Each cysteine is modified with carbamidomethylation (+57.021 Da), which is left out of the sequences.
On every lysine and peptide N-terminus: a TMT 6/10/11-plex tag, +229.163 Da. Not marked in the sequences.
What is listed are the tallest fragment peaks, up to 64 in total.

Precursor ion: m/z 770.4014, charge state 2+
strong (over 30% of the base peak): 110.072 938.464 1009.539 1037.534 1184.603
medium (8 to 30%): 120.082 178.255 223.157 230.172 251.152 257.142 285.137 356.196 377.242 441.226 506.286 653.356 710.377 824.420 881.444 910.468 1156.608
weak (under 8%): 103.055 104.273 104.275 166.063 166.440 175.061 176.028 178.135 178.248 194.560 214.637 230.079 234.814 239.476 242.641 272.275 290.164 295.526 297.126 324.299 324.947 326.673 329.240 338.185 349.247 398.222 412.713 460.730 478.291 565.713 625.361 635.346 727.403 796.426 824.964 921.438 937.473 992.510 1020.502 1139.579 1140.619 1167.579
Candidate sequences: {"FEFGNGGVFHLS": "firm"}
Molecular formula: C70[13C]4H103N16[15N]O19
Monoisotopic mass: 1538.7721 Da
Mass error: +10.5 ppm
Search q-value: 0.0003
Organism: Desulfitobacterium hafniense
Observed mass: 1538.788 Da
Ion assignments: y3 356.20, b1 377.24, b2 506.29, b3 653.36, b4 710.38, b5 824.42, b6 881.44, b7 938.46, b8 1037.53, b9 1184.60, y3-H2O 338.19, b3-H2O 635.35, b7-NH3 921.44, b8-NH3 1020.50, b9-NH3 1167.58, a1 349.25, a2 478.29, a3 625.36, a5 796.43, a7 910.47, a8 1009.54, a9 1156.61, internal HL-CO 223.16, internal HL 251.15, internal FH-CO 257.14, internal FH 285.14, internal FHL 398.22, internal GVFH 441.23, H immonium 110.07, F immonium 120.08, tag ion 230.17

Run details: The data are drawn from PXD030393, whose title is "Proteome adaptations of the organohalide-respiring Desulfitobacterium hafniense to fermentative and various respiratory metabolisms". The sample originates from Desulfitobacterium hafniense DCB-2. Sample details: strain: DCB-2; material: cells; extract: OFF-Gel peptide fraction; fraction: 05. The protease here was trypsin. Spectra were recorded on Orbitrap Fusion Lumos using HCD fragmentation.